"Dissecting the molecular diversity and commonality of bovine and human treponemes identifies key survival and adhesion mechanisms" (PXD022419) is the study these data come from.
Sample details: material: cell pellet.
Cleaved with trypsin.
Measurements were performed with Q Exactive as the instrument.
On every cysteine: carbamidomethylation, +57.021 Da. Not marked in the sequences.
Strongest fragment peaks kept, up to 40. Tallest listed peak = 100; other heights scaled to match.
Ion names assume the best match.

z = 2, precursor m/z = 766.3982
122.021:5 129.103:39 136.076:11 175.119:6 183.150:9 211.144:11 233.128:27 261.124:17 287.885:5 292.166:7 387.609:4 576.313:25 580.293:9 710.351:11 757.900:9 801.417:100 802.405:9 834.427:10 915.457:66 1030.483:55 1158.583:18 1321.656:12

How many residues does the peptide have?
The peptide is 14 residues long.

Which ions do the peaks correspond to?
y1 175.119
y6 576.313
y8 801.417
y9 915.457
y10 1030.483
y11 1158.583
y12 1321.656
b2 211.144
a2 183.150
internal PY-28 233.128
internal PY 261.124
internal YK 292.166
imm. Y 136.076

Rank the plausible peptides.
IPYKDNPQGSVASR
Conf.: firm, 99%
Could also be: nothing close

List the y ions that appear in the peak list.
y1, y6, y8, y9, y10, y11 and y12.

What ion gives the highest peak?
The peak at m/z 801.417 is y8: the last 8 residues (PQGSVASR), charge 1+.

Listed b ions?
b2.

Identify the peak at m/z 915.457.
The peak at m/z 915.457 comes from y9, that is, the last 9 residues (NPQGSVASR), charge 1+.